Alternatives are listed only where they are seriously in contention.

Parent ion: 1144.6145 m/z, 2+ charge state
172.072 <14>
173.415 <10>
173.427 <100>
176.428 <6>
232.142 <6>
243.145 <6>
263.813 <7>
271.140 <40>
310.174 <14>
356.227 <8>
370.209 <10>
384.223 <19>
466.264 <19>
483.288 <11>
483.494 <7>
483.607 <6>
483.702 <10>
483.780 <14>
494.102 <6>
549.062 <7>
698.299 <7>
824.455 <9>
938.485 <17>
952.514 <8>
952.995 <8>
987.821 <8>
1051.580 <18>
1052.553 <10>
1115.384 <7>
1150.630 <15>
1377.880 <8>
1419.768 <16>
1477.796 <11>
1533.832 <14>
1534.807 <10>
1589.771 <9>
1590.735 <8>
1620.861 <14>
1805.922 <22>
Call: GNVIVGQSGGPTAVINSSLAGVYK
How sure: confident
Modified residues: none
Calculated monoisotopic mass: 2287.2172 Da
Share of listed intensity explained: 51%
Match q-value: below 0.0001
Neutral mass: 2287.214 Da
Peak assignments: 172.07 (b2), 243.15 (a3), 271.14 (b3), 310.17 (y2), 356.23 (a4), 384.22 (b4), 466.26 (y4), 483.29 (b5), 824.46 (y8), 938.49 (y9), 953.00 (y20++), 1051.58 (y10), 1150.63 (y11), 1419.77 (y14), 1533.83 (y16), 1534.81 (b17-NH3), 1620.86 (y17), 1805.92 (y19)

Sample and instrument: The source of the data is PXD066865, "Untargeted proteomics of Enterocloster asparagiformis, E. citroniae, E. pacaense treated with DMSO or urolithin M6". Experimental condition: material: cell lysate; treatment: vehicle (DMSO); time: 4 h. Peptides were produced with trypsin as the protease. The peptides were measured on Orbitrap Fusion.